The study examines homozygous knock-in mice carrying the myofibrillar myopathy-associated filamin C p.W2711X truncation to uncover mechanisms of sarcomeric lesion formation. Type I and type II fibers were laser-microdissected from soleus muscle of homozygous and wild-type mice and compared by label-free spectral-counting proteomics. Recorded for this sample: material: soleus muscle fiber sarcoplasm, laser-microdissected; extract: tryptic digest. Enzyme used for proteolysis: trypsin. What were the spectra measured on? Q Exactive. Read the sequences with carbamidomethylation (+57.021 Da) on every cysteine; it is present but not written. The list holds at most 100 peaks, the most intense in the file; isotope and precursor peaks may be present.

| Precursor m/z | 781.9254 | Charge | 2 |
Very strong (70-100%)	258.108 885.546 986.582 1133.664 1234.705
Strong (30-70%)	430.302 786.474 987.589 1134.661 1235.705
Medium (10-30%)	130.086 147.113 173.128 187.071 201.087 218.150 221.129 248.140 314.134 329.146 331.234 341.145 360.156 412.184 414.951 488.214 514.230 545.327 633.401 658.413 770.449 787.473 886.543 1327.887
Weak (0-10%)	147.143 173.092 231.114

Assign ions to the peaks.
y1-NH3 (130.09), y1 (147.11), internal AT (173.09), internal GE (187.07), internal EA (201.09), y2 (218.15), b3 (258.11), b4 (329.15), y3 (331.23), b5-H2O (412.18), y4 (430.30), y5 (545.33), y6 (658.41), y7 (786.47), y7 iso1 (787.47), y8 (885.55), y8 iso1 (886.54), y9 (986.58), y9 iso1 (987.59), y10 (1133.66), y10 iso1 (1134.66), y11 (1234.71), y11 iso1 (1235.71)

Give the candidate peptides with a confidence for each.
AGEATFTVQLDVLAK - 99%

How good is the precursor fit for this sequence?
Against the calculated m/z of 781.9249, the error is +0.7 ppm.

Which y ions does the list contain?
y1, y2, y3, y4, y5, y6, y7, y8, y9, y10 and y11.

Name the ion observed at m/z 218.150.
m/z 218.150 is y2: the last 2 residues (AK), charge 1+.